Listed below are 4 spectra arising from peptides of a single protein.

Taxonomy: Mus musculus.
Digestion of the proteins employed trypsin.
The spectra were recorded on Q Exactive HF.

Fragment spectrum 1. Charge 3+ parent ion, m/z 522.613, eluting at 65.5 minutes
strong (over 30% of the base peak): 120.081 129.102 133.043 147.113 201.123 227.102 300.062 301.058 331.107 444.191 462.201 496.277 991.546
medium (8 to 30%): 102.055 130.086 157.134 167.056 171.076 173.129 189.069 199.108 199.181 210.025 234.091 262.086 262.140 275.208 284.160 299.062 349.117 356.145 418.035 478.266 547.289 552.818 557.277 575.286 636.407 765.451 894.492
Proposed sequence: C(cam)TSLLPEELTFKK
Est. probability: 0.99
Annotated peaks: 102.055 is imm. E; 120.081 is imm. F; 129.102 is y1-H2O; 130.086 is y1-NH3; 133.043 is a1; 147.113 is y1; 173.129 is internal SL-CO; 199.108 is internal PE-CO; 201.123 is internal SL; 227.102 is internal PE; 234.091 is a2; 262.086 is b2; 275.208 is y2; 331.107 is b3-H2O; 349.117 is b3; 356.145 is internal PEE; 444.191 is b4-H2O; 462.201 is b4; 496.277 is y8²⁺; 547.289 is a5; 552.818 is y9²⁺; 557.277 is b5-H2O; 575.286 is b5; 636.407 is y5; 765.451 is y6; 894.492 is y7; 991.546 is y8

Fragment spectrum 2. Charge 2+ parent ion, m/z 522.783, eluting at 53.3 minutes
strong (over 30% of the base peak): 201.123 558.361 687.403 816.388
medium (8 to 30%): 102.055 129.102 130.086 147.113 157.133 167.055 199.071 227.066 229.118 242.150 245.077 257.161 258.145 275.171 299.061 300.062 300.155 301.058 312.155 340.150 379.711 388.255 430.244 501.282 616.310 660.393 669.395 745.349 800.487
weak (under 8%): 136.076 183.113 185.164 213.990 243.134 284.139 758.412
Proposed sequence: EDIEGILQK
Est. probability: 0.99
Annotated peaks: 102.055 is a1; 129.102 is y1-H2O; 130.086 is y1-NH3; 147.113 is y1; 227.066 is b2-H2O; 245.077 is b2; 257.161 is y2-H2O; 258.145 is y2-NH3; 275.171 is y2; 300.155 is internal IEG; 340.150 is b3-H2O; 388.255 is y3; 558.361 is y5; 669.395 is y6-H2O; 687.403 is y6; 800.487 is y7

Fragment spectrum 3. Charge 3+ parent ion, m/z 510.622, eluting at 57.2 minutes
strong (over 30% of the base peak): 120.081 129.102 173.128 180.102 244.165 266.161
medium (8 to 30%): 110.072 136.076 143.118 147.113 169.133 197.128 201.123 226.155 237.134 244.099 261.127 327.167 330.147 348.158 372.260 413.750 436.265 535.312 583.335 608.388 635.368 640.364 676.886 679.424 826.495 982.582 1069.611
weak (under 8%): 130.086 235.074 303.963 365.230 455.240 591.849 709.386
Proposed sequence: LM(ox)SLSGVFAVHKPK
Est. probability: 0.99
Annotated peaks: 110.072 is imm. H; 120.081 is imm. F; 129.102 is y1-H2O; 130.086 is y1-NH3; 147.113 is y1; 173.128 is internal SL-CO; 197.128 is b2-CH4SO; 201.123 is internal SL; 226.155 is y2-H2O; 235.074 is internal M(ox)S; 237.134 is internal VH; 244.165 is y2; 261.127 is b2; 266.161 is internal HK; 330.147 is b3-H2O; 348.158 is b3; 365.230 is internal VHK; 372.260 is y3; 413.750 is y7²⁺; 436.265 is internal AVHK; 455.240 is internal FAVH; 535.312 is y10²⁺; 583.335 is y11-NH3²⁺; 591.849 is y11²⁺; 608.388 is y5; 635.368 is y12²⁺; 640.364 is b7-CH4SO; 679.424 is y6; 826.495 is y7; 982.582 is y9; 1069.611 is y10

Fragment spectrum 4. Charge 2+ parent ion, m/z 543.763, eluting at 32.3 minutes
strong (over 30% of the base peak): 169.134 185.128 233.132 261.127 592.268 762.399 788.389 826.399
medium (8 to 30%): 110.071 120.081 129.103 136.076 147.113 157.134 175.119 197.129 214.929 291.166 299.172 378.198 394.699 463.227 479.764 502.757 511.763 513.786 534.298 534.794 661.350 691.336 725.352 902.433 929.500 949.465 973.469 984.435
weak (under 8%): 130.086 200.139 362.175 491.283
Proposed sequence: M(ox)LTSM(ox)LSGSK
Est. probability: 0.99
Annotated peaks: 129.103 is y1-H2O; 130.086 is y1-NH3; 147.113 is y1; 197.129 is b2-CH4SO; 233.132 is a2; 261.127 is b2; 291.166 is y3; 362.175 is b3; 378.198 is y4; 491.283 is y5; 511.763 is p-CH4SO²⁺; 661.350 is y7-CH4SO; 725.352 is y7; 762.399 is y8-CH4SO; 826.399 is y8
Probably co-isolated: IANPVEGSSGR/2 at m/z 543.78, with 175.119 is y1; 185.128 is b2; 299.172 is b3; 463.227 is y5; 592.268 is y6; 691.336 is y7; 788.389 is y8; 902.433 is y9; 973.469 is y10

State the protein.
Pseudouridylate synthase TRUB1 (Trub1, Q8C0D0).

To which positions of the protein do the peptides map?
LMSLSGVFAVHKPK (53-66), MLTSMLSGSK (126-135), EDIEGILQK (168-176), CTSLLPEELTFKK (295-307).

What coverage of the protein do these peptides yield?
A total of 46 of 338 residues (14%).